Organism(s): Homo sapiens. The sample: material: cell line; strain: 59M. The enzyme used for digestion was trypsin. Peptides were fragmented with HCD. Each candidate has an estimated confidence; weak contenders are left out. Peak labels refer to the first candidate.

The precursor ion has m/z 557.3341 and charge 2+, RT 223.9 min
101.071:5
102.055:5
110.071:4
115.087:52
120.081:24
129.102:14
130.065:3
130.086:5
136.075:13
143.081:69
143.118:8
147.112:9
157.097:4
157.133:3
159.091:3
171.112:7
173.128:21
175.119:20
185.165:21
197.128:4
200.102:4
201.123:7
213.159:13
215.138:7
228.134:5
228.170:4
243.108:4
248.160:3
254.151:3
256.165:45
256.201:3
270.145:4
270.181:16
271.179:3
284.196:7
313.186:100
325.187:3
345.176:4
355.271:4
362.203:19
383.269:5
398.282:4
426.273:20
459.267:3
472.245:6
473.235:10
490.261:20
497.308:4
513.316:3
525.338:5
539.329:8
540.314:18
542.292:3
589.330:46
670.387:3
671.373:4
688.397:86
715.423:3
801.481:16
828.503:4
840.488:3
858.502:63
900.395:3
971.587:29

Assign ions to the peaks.
147.112,y1
248.160,y2
362.203,y3
490.261,y4
589.330,y5
688.397,y6
801.481,y7
858.502,y8
971.587,y9
143.081,b1
256.165,b2
313.186,b3
426.273,b4
525.338,b5
129.102,y1-H2O
130.086,y1-NH3
345.176,y3-NH3
472.245,y4-H2O
473.235,y4-NH3
670.387,y6-H2O
671.373,y6-NH3
840.488,y8-H2O
115.087,a1
228.170,a2
143.118,internal LG-CO
171.112,internal LG
185.165,internal IV-CO
213.159,internal IV
228.134,internal VQ
243.108,internal QN
270.181,internal GIV
284.196,internal LGI
101.071,Q immonium

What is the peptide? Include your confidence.
(carb)-VLGIVVQNTK (0.99)